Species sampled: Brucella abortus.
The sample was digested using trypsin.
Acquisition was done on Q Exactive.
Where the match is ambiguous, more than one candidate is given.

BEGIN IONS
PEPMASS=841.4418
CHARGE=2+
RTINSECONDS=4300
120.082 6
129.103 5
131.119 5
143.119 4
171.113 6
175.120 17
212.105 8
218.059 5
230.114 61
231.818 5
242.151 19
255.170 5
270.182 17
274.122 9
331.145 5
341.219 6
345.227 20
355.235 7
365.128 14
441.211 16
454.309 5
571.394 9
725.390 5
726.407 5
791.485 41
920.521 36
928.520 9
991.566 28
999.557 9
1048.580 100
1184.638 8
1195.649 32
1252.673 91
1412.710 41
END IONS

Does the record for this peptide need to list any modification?
Yes, the peptide is modified: carbamidomethylation on C4.

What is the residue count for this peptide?
Number of residues: 16.

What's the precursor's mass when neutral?
Evaluating 2 × (m/z − 1.00728) gives 1680.869 Da.

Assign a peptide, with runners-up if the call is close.
GVIC(+57.02)GFGAEGYLLGLR
Chance of being right: 99%

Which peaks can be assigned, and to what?
- 175.120: y1 +R
- 345.227: y3 +GL
- 571.394: y5 +LL
- 791.485: y7 +GY
- 920.521: y8 +E
- 991.566: y9 +A
- 1048.580: y10 +G
- 1195.649: y11 +F
- 1252.673: y12 +G
- 1412.710: y13 +C(+57.02)
- 270.182: b3 +GVI
- 129.103: a2
- 143.119: LG-CO internal
- 171.113: LG internal
- 218.059: C(+57.02)G internal
- 274.122: IC(+57.02) internal
- 331.145: IC(+57.02)G internal
- 365.128: C(+57.02)GF internal
- 120.082: imm. F

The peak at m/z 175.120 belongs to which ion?
Ion y1 is the peak at m/z 175.120: the last residue (R), charge 1+.

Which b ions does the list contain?
b3.

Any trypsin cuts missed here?
It has none.

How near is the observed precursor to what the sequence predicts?
The error is +2.0 ppm relative to the theoretical m/z of 841.4402.